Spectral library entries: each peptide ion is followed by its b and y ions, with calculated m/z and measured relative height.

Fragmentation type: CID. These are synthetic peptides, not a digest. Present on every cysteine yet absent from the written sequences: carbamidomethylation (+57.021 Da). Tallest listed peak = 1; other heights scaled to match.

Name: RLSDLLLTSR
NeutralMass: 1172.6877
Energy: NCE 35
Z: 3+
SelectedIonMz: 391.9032
Product m/z	height	label
175.119	0.02	y1
179.116	0.01	b3²⁺
182.103	0.01	y3²⁺
236.629	0.01	b4²⁺
238.645	0.47	y4²⁺
262.151	0.16	y2
270.192	0.01	b2
293.171	0.06	b5²⁺
295.187	0.16	y5²⁺
349.713	0.69	b6²⁺
351.729	0.01	y6²⁺
357.224	0.01	b3
363.199	0.85	y3
406.255	0.87	b7²⁺
452.759	0.01	y8²⁺
456.779	0.25	b8²⁺
472.251	0.12	b4
476.283	1.00	y4
500.295	0.01	b9²⁺
585.336	0.98	b5
589.367	0.05	y5
698.420	0.57	b6
702.451	0.01	y6
811.504	0.02	b7
817.478	0.01	y7

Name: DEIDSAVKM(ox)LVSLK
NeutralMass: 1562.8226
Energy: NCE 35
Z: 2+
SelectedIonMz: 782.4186
Product m/z	height	label
245.077	0.16	b2
260.197	0.07	y2
347.229	0.40	y3
358.161	0.09	b3
417.760	0.02	y7²⁺
446.297	0.15	y4
467.294	0.03	y8²⁺
473.188	0.09	b4
502.812	0.04	y9²⁺
503.232	0.03	b9²⁺
546.328	0.65	y10²⁺
559.381	0.17	y5
559.774	0.17	b10²⁺
560.220	0.10	b5
603.842	0.31	y11²⁺
609.308	0.04	b11²⁺
631.257	0.17	b6
652.824	0.07	b12²⁺
660.384	1.00	y12²⁺
706.417	0.32	y6
709.366	0.04	b13²⁺
724.905	0.92	y13²⁺
730.325	0.30	b7
834.512	0.61	y7
858.420	0.06	b8
933.580	0.45	y8
1004.617	0.26	y9
1005.456	0.23	b9
1091.649	0.37	y10
1118.540	0.15	b10
1206.676	0.34	y11
1217.608	0.30	b11
1304.640	0.14	b12
1319.760	0.06	y12
1417.724	0.12	b13
1448.803	0.01	y13

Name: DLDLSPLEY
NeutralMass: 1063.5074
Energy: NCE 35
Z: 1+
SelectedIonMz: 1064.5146
Product m/z	height	label
311.124	0.01	y2
344.145	0.01	b3
424.208	0.01	y3
457.229	0.01	b4
521.261	1.00	y4
544.261	0.08	b5
608.293	0.28	y5
641.314	0.03	b6
721.377	0.05	y6
754.398	0.13	b7
836.404	0.03	y7
883.441	0.94	b8
949.488	0.01	y8